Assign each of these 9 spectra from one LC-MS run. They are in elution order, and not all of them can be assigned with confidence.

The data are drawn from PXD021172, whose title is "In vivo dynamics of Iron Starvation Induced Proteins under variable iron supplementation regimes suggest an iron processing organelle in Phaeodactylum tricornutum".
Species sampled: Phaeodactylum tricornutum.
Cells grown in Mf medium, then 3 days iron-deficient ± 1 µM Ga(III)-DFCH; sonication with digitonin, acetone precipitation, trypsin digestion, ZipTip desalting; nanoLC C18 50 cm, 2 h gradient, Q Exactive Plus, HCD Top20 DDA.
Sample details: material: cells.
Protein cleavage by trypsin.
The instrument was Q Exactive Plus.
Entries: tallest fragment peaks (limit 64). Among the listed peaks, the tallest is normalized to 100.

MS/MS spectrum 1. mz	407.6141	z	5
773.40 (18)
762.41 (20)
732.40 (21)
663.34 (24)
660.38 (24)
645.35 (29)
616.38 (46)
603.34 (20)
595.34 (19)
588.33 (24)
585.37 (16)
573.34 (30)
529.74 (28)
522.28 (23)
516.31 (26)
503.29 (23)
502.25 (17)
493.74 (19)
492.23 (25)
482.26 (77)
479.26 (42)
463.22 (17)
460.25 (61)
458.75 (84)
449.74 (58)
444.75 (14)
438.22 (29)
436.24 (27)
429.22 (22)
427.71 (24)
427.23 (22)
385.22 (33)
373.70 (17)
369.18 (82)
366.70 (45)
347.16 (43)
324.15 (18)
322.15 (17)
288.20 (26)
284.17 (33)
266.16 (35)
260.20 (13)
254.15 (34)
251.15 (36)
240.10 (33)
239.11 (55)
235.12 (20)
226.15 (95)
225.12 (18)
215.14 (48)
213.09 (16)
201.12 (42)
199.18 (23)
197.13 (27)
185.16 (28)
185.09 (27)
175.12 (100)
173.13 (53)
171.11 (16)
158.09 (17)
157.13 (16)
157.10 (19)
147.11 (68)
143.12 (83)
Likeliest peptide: [+57.0215]-PVDLLHPSPEQELHTHK (0.70) / PVD[+57.0215]LLHPSPEQELHTHK (0.05)
Too few site-determining ions to place the modification firmly.
Observed mass: 2033.034 Da
Ions assigned (top candidate): 226.15 is a2, 458.75 is b8(2+), 369.18 is b3, 482.26 is b4, 147.11 is y1, 449.74 is b8-18(2+), 366.70 is b6(2+), 479.26 is int. DLLH, 266.16 is y2-18, 254.15 is b2, 284.17 is y2, 385.22 is y3, 438.22 is y7-17(2+), 522.28 is y4, 732.40 is b6, 595.34 is b5, 373.70 is y6-18(2+), 322.15 is int. HPS, 502.25 is y8-18(2+)

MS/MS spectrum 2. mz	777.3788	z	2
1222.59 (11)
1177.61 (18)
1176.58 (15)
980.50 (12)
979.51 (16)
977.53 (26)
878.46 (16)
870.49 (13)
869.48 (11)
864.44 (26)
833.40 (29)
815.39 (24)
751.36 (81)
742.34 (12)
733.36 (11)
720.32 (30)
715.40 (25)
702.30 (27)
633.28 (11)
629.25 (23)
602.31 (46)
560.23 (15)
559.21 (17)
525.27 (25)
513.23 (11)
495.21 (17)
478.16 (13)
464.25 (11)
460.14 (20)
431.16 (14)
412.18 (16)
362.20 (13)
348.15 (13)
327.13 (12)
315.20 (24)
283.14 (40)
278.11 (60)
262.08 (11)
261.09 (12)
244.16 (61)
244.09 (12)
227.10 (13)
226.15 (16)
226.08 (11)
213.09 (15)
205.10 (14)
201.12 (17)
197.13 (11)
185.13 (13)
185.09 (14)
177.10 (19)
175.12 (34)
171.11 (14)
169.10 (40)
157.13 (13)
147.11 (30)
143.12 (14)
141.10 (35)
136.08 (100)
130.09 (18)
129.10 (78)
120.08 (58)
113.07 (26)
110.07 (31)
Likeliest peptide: [+57.0215]-M[+15.9949]GDTVLLPEYGGTK (0.70)
Observed mass: 1552.743 Da
Ions assigned: 136.08 is Y immonium, 751.36 is y7, 129.10 is y1-18, 278.11 is int. YGG, 147.11 is y1, 977.53 is y9, 864.44 is y8, 525.27 is y5, 460.14 is b4-18, 130.09 is y1-17, 559.21 is b5-18, 478.16 is b4, 362.20 is y4, 262.08 is b2, 513.23 is b5-64

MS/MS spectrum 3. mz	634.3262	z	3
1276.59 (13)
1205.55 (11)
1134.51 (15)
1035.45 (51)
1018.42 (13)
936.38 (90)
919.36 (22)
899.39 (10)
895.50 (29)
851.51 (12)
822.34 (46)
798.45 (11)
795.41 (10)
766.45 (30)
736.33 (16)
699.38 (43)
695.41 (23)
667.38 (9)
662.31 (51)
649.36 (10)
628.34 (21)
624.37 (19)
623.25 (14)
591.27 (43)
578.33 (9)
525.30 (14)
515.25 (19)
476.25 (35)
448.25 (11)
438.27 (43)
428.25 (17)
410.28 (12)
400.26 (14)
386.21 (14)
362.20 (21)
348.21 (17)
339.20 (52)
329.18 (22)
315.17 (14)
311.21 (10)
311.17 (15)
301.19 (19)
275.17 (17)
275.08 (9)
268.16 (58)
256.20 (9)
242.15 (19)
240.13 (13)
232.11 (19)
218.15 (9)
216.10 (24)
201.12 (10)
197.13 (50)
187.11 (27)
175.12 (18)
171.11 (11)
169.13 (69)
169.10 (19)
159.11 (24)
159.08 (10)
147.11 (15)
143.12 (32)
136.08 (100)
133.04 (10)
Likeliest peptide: VSAGLPVAAVVNC[+57.0215]ADNSGAK picked at isotope +1 (0.99)
Mods: carbamidomethylation on C13
Monoisotopic mass: 1898.9520 Da
Explained intensity: 70%
Backbone bonds with an ion: 17 of 19
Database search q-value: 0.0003
From protein: 60S ribosomal protein L23 (rpl14, B7GDH3)
Location: 19-38
Species: Phaeodactylum tricornutum
Observed mass: 1899.957 Da (M+1 peak)
Ions assigned: 936.38 is y9, 169.13 is int. PV-28, 268.16 is int. GLP, 339.20 is int. AGLP, 1035.45 is y10, 662.31 is y7, 197.13 is int. PV, 822.34 is y8, 591.27 is y6, 438.27 is int. PVAAV, 476.25 is y5, 143.12 is int. GL-28, 766.45 is b9, 187.11 is b2, 216.10 is int. SAG, 159.11 is a2, 695.41 is b8, 329.18 is int. SAGL, 919.36 is y9-17, 362.20 is y4, 169.10 is b2-18, 242.15 is int. AGL, 624.37 is b7, 428.25 is b5, 275.17 is y3, 1134.51 is y11, 147.11 is y1, 525.30 is b6, 315.17 is b4, 400.26 is a5, 1018.42 is y10-17, 240.13 is b3-18, 1276.59 is y13, 171.11 is int. GL, 1205.55 is y12, 133.04 is C(cam) immonium, 201.12 is y2-17, 159.08 is int. SA, 218.15 is y2, 275.08 is int. NC[+57.0215]

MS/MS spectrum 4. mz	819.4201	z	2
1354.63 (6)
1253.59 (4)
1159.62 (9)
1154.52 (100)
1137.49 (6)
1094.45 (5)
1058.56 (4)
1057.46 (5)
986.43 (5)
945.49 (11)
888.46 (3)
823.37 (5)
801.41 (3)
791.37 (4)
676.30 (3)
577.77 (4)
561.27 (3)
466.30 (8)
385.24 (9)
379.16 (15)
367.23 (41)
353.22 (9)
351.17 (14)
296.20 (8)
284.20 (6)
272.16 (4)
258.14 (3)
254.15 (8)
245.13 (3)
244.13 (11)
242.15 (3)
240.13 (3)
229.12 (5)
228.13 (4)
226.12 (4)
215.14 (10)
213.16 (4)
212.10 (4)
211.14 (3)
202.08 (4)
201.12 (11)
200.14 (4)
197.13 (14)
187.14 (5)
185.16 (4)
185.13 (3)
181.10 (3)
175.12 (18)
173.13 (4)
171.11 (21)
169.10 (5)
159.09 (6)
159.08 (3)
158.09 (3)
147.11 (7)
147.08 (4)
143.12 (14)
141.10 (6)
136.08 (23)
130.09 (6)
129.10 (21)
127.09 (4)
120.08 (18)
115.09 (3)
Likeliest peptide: AVITVPAYFND[+57.0215]SQR (0.70)
Observed mass: 1636.826 Da
Ions assigned: 1154.52 is y9, 367.23 is b4-18, 136.08 is Y immonium, 171.11 is b2, 120.08 is F immonium, 175.12 is y1, 197.13 is int. VP, 143.12 is a2, 201.12 is int. TV, 215.14 is int. IT, 385.24 is b4, 466.30 is b5-18, 284.20 is b3, 1354.63 is y11, 1137.49 is y9-17, 141.10 is int. PA-28, 169.10 is int. PA, 986.43 is y7, 1057.46 is y8, 823.37 is y6, 187.14 is int. IT-28, 577.77 is y9(2+), 185.16 is int. VI-28, 1253.59 is y10, 173.13 is int. TV-28, 1058.56 is b10-18, 213.16 is int. VI, 158.09 is y1-17, 676.30 is y5

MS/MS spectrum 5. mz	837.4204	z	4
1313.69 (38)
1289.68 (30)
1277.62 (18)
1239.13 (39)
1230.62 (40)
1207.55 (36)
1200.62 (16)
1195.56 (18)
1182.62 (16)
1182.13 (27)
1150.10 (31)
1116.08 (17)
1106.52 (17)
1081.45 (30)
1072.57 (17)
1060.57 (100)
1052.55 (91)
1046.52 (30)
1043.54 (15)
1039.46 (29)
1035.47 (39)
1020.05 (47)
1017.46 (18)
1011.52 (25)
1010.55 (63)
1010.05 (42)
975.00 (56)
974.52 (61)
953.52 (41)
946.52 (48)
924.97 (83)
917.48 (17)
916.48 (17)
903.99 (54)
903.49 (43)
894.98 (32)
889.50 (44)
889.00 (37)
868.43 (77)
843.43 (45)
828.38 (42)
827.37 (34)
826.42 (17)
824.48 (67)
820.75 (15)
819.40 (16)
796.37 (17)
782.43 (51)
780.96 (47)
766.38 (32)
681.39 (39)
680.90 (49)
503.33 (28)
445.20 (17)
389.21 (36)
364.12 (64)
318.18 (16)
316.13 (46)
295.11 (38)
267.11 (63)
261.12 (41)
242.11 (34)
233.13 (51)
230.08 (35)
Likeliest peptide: SEM[+15.9949]FSTAVDNQTNVEIHILQGERELVAGNK picked at isotope +1 (0.90)
Mods: oxidation on M3
Monoisotopic mass: 3344.6307 Da
Explained intensity: 27%
Backbone bonds with an ion: 10 of 29
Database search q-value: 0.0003
From protein: Chaperone protein dnaK (dnaK, A0T0H7)
Location: 418-447
Species: Phaeodactylum tricornutum
Observed mass: 3345.652 Da (M+1 peak)
Ions assigned: 1060.57 is y19(2+), 364.12 is b3, 1010.55 is y18(2+) isotope, 903.99 is y16(2+) isotope, 782.43 is y14(2+), 903.49 is y16(2+), 1010.05 is y18(2+), 1230.62 is y22-17(2+), 1239.13 is y22(2+), 389.21 is y4, 894.98 is y16-17(2+), 1072.57 is y10, 1116.08 is y20-17(2+), 826.42 is y22(3+), 1182.62 is y11-18, 318.18 is y3, 1200.62 is y11

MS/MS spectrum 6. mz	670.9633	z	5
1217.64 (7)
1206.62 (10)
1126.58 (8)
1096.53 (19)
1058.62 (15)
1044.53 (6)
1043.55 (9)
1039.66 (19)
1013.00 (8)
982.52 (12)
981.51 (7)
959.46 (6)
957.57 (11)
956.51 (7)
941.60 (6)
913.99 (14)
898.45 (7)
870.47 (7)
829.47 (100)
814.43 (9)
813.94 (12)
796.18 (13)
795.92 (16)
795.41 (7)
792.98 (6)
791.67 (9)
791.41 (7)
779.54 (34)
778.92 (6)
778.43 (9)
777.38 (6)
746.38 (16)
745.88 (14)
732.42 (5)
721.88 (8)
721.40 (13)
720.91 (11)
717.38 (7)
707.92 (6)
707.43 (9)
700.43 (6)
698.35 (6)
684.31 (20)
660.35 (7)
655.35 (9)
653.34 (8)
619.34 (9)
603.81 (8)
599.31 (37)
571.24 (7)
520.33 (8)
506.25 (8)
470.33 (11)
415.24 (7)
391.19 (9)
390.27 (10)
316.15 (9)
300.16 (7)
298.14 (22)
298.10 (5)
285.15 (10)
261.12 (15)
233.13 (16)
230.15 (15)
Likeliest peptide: AVEADYGKIDILVHSLAN[+0.9840]GPEVTKPLLETTR (0.85)
Mods: deamidation on N18
Monoisotopic mass: 3349.7769 Da
Explained intensity: 35%
Backbone bonds with an ion: 13 of 30
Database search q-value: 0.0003
From protein: Enoyl-[acyl-carrier-protein] reductase (NADH) (PTTT1_LOCUS28402, A0A8J9S8F9)
Location: 113-143
Species: Phaeodactylum tricornutum
Observed mass: 3349.780 Da
Ions assigned: 829.47 is y7, 599.31 is b17(3+), 1058.62 is y9, 913.99 is y17(2+), 982.52 is y18(2+), 813.94 is y15(2+), 720.91 is y13(2+), 957.57 is y8, 655.35 is y18(3+), 778.43 is y14(2+), 619.34 is y5, 506.25 is y4, 300.16 is b3, 415.24 is y7(2+), 870.47 is y16(2+), 732.42 is y6

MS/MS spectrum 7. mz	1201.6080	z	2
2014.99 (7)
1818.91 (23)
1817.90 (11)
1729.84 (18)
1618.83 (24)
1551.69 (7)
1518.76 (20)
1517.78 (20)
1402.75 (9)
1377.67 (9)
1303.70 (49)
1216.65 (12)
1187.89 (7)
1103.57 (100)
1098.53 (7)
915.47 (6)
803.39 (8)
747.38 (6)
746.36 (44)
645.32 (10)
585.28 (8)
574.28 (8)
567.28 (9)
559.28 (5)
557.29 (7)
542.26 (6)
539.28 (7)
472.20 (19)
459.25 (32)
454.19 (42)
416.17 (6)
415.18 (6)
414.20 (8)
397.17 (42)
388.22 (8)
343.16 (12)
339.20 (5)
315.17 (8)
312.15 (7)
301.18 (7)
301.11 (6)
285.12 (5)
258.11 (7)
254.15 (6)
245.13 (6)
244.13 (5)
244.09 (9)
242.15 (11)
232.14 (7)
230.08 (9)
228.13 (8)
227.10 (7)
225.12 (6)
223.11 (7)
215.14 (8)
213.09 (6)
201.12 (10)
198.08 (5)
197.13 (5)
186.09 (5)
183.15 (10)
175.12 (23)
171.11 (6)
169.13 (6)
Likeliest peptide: ELD[+57.0215]GLAQTDVSLPFITADASGPK (0.60) / E[+57.0215]LDGLAQTDVSLPFITADASGPK (0.10)
Too few site-determining ions to place the modification firmly.
Observed mass: 2401.201 Da
Ions assigned (top candidate): 1103.57 is y11, 1303.70 is y13, 746.36 is y8, 454.19 is b4-18, 397.17 is b3-18, 459.25 is y5, 1618.83 is y16, 1818.91 is y18 isotope, 1517.78 is y15, 472.20 is b4, 1729.84 is y17-17, 1216.65 is y12, 343.16 is int. LD[+57.0215]G, 1817.90 is y18, 242.15 is int. GLA, 201.12 is int. SL, 645.32 is y7, 1402.75 is y14, 567.28 is b5-18, 230.08 is int. D[+57.0215]G, 574.28 is y6, 388.22 is y4, 585.28 is b5, 215.14 is a2, 301.18 is y3, 557.29 is a5, 2014.99 is b19, 258.11 is int. ADA, 245.13 is int. PF, 416.17 is int. AQTD, 415.18 is b3, 171.11 is int. GL, 225.12 is b2-18

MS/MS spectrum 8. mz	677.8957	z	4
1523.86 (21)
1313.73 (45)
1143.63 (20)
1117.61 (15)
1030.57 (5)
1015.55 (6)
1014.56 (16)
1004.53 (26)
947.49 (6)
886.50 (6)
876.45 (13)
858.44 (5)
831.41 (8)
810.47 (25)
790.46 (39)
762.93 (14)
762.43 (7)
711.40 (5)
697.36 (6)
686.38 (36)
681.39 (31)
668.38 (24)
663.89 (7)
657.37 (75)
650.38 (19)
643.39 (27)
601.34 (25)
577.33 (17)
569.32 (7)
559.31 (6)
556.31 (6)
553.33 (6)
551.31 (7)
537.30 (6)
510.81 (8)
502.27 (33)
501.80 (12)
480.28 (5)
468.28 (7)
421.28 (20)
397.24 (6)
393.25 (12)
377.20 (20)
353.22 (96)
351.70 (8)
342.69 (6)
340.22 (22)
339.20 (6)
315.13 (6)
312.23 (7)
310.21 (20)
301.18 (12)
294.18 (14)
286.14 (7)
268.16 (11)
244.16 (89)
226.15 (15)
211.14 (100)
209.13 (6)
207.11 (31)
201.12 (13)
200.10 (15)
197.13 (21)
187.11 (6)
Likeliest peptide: HAPPVVTSSPLVPIPVIGHIVEFFR (0.90)
Mods: none
Monoisotopic mass: 2707.5214 Da
Explained intensity: 30%
Backbone bonds with an ion: 10 of 24
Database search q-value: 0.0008
From protein: Cytochrome P450 (PTTT1_LOCUS33501, A0A8J9T088)
Location: 27-51
Species: Phaeodactylum tricornutum
Observed mass: 2707.554 Da
Ions assigned: 657.37 is y11(2+), 1313.73 is y11, 502.27 is b5, 1004.53 is y8, 601.34 is b6, 1523.86 is y13, 310.21 is int. PLV, 1117.61 is y9, 294.18 is int. PPV, 876.45 is b9, 301.18 is b6(2+), 393.25 is int. PPVV, 351.70 is b7(2+), 762.43 is y13(2+), 342.69 is b7-18(2+), 947.49 is y7, 559.31 is y9(2+), 397.24 is int. PVVT, 697.36 is y5, 858.44 is b9-18

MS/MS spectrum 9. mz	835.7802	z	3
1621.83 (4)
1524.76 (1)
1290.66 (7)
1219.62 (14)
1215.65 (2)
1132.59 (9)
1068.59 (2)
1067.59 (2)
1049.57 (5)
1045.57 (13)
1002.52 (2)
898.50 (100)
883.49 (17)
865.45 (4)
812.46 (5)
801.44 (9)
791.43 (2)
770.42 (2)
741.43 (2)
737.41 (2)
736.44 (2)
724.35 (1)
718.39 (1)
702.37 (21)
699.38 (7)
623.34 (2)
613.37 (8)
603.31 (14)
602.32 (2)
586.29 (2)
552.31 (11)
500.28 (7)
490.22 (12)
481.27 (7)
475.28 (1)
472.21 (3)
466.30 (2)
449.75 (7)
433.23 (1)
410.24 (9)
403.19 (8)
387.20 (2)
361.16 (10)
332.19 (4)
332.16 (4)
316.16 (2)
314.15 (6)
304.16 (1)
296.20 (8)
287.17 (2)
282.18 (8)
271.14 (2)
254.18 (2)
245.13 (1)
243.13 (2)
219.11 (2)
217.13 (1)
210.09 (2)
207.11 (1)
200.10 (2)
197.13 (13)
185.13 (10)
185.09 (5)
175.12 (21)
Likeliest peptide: IAFPAIQAAPSFASSFPVVLEADR picked at isotope +1 (0.99)
Mods: none
Monoisotopic mass: 2503.3111 Da
Explained intensity: 88%
Backbone bonds with an ion: 19 of 23
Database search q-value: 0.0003
From protein: Tryptophan--tRNA ligase, cytoplasmic (PTTT1_LOCUS34907, A0A8J9TH53)
Location: 201-224
Species: Phaeodactylum tricornutum
Observed mass: 2504.319 Da (M+1 peak)
Ions assigned: 898.50 is y8, 702.37 is y6, 175.12 is y1, 883.49 is b9, 603.31 is y5, 1219.62 is y11, 1045.57 is y9, 197.13 is int. PV, 490.22 is y4, 552.31 is int. PAIQAA, 185.13 is b2, 1132.59 is y10, 410.24 is int. PAIQ, 801.44 is y7, 282.18 is int. PAI, 403.19 is int. APSF, 613.37 is b6, 296.20 is int. PVV, 1290.66 is y12, 500.28 is b5, 481.27 is int. PAIQA, 449.75 is y8(2+), 314.15 is int. PSF-18, 812.46 is b8, 1049.57 is b11-18, 185.09 is int. PS, 332.16 is int. PSF, 1621.83 is y15, 332.19 is b3, 472.21 is y4-18, 1068.59 is b11 isotope, 741.43 is b7, 316.16 is int. AFP, 387.20 is int. AFPA, 1067.59 is b11, 243.13 is int. LE, 271.14 is int. QAA, 219.11 is int. AF, 200.10 is int. QA, 1524.76 is y14, 217.13 is int. FP-28, 245.13 is int. FP